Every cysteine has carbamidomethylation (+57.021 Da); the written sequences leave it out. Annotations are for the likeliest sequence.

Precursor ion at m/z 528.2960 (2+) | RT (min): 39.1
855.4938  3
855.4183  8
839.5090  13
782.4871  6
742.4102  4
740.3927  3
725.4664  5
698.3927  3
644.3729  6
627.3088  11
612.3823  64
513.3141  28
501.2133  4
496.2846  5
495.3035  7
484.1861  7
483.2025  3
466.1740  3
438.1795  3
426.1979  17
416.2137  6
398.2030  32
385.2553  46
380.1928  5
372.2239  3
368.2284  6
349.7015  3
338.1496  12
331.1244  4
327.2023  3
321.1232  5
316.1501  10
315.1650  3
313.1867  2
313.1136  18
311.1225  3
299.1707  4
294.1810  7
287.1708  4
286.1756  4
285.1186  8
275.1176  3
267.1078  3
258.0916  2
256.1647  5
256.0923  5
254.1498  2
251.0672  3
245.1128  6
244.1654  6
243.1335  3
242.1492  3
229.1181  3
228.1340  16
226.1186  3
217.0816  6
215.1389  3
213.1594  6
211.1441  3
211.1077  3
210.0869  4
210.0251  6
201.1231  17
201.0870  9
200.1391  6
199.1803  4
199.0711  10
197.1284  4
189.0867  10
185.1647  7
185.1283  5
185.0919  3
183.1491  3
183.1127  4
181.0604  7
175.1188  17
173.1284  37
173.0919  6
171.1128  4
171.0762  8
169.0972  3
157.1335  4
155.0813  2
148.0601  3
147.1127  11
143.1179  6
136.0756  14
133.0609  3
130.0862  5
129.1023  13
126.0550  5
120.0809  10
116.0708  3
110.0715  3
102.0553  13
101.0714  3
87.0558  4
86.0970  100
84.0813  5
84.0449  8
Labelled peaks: no ion series assigned
Proposed peptide: none found
Precursor neutral mass: 1054.577 Da

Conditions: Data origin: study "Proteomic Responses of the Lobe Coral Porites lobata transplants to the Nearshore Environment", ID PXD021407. The sample analysed here came from Porites lobata. Conditions of this sample: material: coral fragment; extract: host S9 post-mitochondrial protein fraction, tryptic digest. Digestion enzyme: trypsin. Spectra from Q Exactive, fragmentation method HCD.